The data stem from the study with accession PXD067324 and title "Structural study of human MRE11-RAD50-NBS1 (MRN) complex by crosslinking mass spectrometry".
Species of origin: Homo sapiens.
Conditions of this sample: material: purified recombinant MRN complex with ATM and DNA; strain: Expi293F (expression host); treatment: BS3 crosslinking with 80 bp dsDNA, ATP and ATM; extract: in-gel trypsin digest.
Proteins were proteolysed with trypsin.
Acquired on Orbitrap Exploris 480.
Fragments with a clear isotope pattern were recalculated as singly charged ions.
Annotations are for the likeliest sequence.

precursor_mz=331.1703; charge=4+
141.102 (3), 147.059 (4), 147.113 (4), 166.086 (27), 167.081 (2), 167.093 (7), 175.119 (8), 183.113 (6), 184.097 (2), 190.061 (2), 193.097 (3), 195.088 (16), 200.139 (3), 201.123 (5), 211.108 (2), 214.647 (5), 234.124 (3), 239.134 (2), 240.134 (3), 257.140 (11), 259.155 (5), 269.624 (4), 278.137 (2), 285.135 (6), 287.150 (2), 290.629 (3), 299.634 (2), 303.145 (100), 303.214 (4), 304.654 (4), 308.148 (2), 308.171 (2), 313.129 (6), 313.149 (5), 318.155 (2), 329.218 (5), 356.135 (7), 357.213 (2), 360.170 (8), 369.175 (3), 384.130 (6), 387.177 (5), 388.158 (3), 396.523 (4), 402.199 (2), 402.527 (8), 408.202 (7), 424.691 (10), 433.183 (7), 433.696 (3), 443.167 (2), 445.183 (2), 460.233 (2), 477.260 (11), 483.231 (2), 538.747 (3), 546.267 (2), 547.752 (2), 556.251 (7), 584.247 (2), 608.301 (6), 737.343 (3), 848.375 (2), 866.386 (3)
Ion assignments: 175.119 -> y1 +R, 303.214 -> y2 +K, 477.260 -> y3 +C(pam), 239.134 -> y3++, 608.301 -> y4 +M, 304.654 -> y4++, 737.343 -> y5 +E, 369.175 -> y5++, 866.386 -> y6 +E, 433.696 -> y6++, 483.231 -> y7++ +V, 547.752 -> y8++ +E, 408.202 -> y9+++ +K, 357.213 -> b3 +VKE, 460.233 -> y3-NH3, 360.170 -> y5-H2O++, 848.375 -> y6-H2O, 424.691 -> y6-H2O++, 538.747 -> y8-H2O++, 329.218 -> a3
Plausible peptides: {"VKEVEEMC(pam)KR": "fairly high"}
Chemical formula: C54H96N16O18S2 | Calculated mass: 1320.6530 Da | Bonds covered: 9 of 9 | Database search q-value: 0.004 | Protein: Serine-protein kinase ATM (ATM, Q13315) | Protein positions: 2152-2161 | Neutral mass: 1320.652 Da | Residues the ladder does not order: none